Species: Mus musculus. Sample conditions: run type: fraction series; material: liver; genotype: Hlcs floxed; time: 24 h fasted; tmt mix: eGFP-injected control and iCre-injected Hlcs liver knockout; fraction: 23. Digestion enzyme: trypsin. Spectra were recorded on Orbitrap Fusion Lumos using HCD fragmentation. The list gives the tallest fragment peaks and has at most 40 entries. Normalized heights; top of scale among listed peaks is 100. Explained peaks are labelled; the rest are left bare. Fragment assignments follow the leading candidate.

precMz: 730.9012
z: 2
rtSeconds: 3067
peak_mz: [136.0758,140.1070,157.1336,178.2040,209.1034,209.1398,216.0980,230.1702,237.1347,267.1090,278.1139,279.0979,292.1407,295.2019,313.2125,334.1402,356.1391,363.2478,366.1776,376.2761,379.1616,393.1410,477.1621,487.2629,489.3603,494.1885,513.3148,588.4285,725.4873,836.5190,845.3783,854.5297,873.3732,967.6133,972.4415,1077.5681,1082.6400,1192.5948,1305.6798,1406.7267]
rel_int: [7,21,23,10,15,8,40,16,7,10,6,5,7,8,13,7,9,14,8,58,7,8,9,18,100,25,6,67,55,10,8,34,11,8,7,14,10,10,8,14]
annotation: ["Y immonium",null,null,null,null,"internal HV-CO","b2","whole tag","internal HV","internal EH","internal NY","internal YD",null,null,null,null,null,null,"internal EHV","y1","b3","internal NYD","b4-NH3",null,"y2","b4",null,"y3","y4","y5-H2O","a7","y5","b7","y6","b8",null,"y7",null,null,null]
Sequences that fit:
1. TNYDIEHVIK[+229.1629] (near certain)
Modified residues: a TMT 6/10/11-plex tag on K10 | Calculated monoisotopic mass: 1459.7874 Da | Protein match: Annexin A6 (Anxa6, P14824) | Species: Mus musculus | Neutral mass: 1459.788 Da